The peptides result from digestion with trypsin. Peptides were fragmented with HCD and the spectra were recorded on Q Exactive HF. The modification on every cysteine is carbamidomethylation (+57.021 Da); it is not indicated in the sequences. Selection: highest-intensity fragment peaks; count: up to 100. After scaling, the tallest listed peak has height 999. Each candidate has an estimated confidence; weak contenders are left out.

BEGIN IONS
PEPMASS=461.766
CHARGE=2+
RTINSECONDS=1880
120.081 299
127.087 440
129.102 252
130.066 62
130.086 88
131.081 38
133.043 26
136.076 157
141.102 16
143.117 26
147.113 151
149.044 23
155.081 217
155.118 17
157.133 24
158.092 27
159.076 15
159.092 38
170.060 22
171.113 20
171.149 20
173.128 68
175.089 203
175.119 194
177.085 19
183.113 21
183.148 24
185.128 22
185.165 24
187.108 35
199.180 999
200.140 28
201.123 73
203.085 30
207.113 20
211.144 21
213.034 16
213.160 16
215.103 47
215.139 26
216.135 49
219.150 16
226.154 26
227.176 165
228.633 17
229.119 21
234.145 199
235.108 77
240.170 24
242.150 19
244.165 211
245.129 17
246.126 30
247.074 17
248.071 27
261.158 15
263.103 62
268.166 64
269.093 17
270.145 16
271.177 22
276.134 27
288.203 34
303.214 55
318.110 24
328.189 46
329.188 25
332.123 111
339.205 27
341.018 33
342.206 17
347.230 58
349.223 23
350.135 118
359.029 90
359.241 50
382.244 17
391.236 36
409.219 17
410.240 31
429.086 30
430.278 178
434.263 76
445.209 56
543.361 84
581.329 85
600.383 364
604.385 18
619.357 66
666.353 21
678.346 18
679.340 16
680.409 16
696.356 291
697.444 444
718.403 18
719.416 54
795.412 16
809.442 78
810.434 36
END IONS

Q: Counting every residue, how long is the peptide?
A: It has 8 residues.

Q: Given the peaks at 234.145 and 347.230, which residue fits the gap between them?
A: The distance between the peaks is 113.085, which fits the residue mass of leucine or isoleucine (L/I), 113.084.

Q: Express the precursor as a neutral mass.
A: Mass (neutral) 921.517 Da, computed as (m/z − 1.00728) × 2.

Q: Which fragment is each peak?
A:
147.113  y1
234.145  y2
347.230  y3
434.263  y4
581.329  y5
696.356  y6
809.442  y7
227.176  b2
342.206  b3
129.102  y1-H2O
130.086  y1-NH3
216.135  y2-H2O
678.346  y6-H2O
679.340  y6-NH3
199.180  a2
332.123  internal DFS-H2O
350.135  internal DFS
120.081  immonium F

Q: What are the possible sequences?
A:
#1 LIDFSLSK (0.99)

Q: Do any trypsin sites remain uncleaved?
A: No site was missed.

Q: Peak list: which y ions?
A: y1, y2, y3, y4, y5, y6 and y7.

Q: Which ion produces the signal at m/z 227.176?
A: Peak at m/z 227.176, assigned b2: the first 2 residues (LI), charge 1+.

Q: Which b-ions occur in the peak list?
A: b2 and b3.